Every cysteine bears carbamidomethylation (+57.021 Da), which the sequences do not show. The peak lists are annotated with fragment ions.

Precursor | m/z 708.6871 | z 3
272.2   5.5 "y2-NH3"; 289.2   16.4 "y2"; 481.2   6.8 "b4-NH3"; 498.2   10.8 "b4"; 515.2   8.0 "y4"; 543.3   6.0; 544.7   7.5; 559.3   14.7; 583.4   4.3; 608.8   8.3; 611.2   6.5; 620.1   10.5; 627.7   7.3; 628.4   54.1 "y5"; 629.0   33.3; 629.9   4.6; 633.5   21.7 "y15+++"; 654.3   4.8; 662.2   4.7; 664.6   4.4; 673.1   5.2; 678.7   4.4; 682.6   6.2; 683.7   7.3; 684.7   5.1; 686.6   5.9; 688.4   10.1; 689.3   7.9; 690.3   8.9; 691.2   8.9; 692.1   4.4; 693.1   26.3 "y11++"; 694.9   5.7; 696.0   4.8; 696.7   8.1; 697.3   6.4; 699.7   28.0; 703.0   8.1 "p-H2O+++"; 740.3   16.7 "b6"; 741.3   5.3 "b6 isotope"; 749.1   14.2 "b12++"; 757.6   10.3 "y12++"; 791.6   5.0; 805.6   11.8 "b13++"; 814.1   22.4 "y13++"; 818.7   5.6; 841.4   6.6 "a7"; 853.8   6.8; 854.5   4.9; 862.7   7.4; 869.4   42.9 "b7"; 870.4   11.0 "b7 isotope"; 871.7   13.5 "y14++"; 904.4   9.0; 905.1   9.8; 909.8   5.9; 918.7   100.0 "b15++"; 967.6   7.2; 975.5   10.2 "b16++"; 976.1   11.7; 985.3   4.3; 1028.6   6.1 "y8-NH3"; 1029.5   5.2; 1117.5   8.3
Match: (pyro)-QDRDLEEPINFRLPENR
Match confidence: 99%
Mods: cyclisation to pyroglutamate on the N-terminus | Calculated mass: 2123.0396 Da | Precursor mass error: -0.1 ppm | Matched intensity: 56% | Protein match: Interleukin-1 receptor accessory protein (IL1RAP, Q9NPH3) | Protein positions: 75-91 | Organism: Homo sapiens | Observed mass: 2123.039 Da | Residues the ladder does not order: Q1-D2, P8-R12, P14-E15

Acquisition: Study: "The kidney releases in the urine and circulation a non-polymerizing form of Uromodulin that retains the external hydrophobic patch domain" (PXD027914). organism=Homo sapiens. Conditions of this sample: method: Orbitrap Fusion Lumos, trypsin digest, CID. Cleavage enzyme: trypsin. Frag. method: CID. Fragment m/z values are accurate only to about 0.5.